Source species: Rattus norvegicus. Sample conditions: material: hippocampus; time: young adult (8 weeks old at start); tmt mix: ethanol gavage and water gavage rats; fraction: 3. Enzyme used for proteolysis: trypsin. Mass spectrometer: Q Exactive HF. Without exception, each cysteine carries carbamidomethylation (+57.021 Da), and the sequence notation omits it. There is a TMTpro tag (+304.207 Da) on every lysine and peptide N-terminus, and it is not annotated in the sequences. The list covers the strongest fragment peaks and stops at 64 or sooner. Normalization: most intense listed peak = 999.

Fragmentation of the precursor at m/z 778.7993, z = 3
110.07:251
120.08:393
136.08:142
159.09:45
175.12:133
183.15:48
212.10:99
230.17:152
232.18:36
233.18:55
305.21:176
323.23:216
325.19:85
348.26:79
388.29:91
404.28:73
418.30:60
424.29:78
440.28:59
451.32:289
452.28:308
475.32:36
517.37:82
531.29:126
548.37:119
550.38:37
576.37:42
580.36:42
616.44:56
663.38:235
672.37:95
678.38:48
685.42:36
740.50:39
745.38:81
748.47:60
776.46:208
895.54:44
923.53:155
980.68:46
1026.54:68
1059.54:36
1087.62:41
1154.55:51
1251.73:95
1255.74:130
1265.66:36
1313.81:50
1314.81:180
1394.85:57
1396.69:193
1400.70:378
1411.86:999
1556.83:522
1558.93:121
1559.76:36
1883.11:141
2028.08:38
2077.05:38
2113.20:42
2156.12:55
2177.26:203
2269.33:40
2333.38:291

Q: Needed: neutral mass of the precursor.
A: Neutral mass: 2333.376 Da; formula: (m/z − 1.00728) × 3.

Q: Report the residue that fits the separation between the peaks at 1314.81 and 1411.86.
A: Taking the difference yields 97.05, in agreement with proline (P), residue mass 97.05.

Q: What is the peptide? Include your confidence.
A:
  FPNLFPPLKPETVAR (prob. 0.99)

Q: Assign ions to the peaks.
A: 175.12 [y1] | 672.37 [y6] | 1314.81 [y9] | 1411.86 [y10] | 1558.93 [y11] | 1883.11 [y14] | 452.28 [b1] | 663.38 [b3] | 776.46 [b4] | 923.53 [b5] | 1394.85 [y10-17] | 424.29 [a1] | 748.47 [a4] | 895.54 [a5] | 325.19 [int. PNL] | 740.50 [int. PPLK] | 120.08 [imm F] | 305.21 [whole tag]

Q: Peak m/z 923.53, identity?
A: m/z 923.53 is b5: the first 5 residues (FPNLF), charge 1+.